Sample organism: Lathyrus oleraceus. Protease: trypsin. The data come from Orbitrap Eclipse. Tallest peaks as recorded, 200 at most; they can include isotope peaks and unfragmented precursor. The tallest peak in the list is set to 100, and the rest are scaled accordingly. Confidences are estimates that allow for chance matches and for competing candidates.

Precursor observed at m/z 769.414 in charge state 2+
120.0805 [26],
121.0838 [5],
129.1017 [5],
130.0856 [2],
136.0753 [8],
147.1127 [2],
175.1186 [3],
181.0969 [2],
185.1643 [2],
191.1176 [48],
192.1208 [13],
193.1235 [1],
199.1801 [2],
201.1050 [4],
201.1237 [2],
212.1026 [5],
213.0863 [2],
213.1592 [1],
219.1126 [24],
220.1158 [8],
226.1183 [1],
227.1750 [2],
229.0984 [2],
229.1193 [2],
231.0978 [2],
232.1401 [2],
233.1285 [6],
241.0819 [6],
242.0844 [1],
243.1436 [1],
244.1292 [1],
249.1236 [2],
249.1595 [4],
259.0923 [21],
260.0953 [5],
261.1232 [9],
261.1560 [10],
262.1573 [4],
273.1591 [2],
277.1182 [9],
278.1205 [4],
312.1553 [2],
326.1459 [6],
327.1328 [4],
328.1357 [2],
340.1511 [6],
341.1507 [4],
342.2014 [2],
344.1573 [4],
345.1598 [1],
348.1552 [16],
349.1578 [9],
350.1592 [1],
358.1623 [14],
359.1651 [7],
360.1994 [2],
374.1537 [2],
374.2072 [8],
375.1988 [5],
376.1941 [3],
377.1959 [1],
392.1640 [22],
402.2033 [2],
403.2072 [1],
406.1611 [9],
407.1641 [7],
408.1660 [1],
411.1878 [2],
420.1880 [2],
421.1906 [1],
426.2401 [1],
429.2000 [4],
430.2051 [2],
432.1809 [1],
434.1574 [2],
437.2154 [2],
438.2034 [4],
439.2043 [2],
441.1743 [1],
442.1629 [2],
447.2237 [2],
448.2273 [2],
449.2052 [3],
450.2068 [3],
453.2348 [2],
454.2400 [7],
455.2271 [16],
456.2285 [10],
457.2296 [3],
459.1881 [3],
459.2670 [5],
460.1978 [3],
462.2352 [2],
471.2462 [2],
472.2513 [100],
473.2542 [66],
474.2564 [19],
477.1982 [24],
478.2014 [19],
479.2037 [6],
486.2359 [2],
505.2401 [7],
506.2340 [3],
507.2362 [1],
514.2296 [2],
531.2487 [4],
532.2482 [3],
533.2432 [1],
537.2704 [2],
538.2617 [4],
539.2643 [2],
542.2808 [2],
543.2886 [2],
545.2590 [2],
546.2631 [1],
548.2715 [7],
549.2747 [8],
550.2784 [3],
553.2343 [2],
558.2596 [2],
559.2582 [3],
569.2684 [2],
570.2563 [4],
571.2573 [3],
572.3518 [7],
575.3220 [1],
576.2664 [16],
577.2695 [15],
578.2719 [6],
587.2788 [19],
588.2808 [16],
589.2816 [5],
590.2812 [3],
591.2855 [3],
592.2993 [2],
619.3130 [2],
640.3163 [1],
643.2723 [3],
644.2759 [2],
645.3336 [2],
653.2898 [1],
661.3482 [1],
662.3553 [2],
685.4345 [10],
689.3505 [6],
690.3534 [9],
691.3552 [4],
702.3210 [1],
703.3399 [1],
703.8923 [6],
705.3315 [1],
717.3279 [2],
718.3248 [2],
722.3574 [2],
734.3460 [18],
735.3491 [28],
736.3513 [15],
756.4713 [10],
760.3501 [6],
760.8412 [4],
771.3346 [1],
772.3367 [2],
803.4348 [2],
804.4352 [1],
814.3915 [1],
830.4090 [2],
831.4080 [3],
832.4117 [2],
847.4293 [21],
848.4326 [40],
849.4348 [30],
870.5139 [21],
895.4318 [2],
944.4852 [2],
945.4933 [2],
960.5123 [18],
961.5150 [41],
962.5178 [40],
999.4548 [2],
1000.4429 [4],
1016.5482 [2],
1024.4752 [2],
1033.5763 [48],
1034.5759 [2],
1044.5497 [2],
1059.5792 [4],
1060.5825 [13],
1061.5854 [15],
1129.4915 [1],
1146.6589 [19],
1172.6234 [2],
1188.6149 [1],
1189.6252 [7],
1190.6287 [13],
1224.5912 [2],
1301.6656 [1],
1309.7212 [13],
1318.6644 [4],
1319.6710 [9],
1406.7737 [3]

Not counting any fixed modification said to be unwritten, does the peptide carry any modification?
No, there is none to report.

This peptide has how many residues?
The peptide has 13 residues.

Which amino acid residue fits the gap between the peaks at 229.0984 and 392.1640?
The observed gap, 163.0656, agrees with the residue mass of tyrosine (Y), 163.0633.

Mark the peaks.
175.1186 is y1 +R, 232.1401 is y2 +G, 360.1994 is y3 +Q, 459.2670 is y4 +V, 572.3518 is y5 +I, 685.4345 is y6 +L, 756.4713 is y7 +A, 870.5139 is y8 +N, 1033.5763 is y9 +Y, 1146.6589 is y10 +I, 1309.7212 is y11 +Y, 1406.7737 is y12 +P, 703.8923 is y12(2+), 229.0984 is b2 +MP, 392.1640 is b3 +Y, 1016.5482 is y9-NH3, 374.1537 is b3-H2O, 201.1050 is a2, 136.0753 is imm. Y, 1034.5759 is y9 M+1

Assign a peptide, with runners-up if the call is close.
MPYIYNALIVQGR
Match confidence: 0.99
Probable co-eluting peptide: AFEEVILFDPNNK (2+), giving 147.1127 is y1, 219.1126 is b2, 261.1560 is y2, 348.1552 is b3, 375.1988 is y3, 472.2513 is y4, 477.1982 is b4, 576.2664 is b5, 587.2788 is y5, 689.3505 is b6, 734.3460 is y6, 847.4293 is y7, 960.5123 is y8, 1059.5792 is y9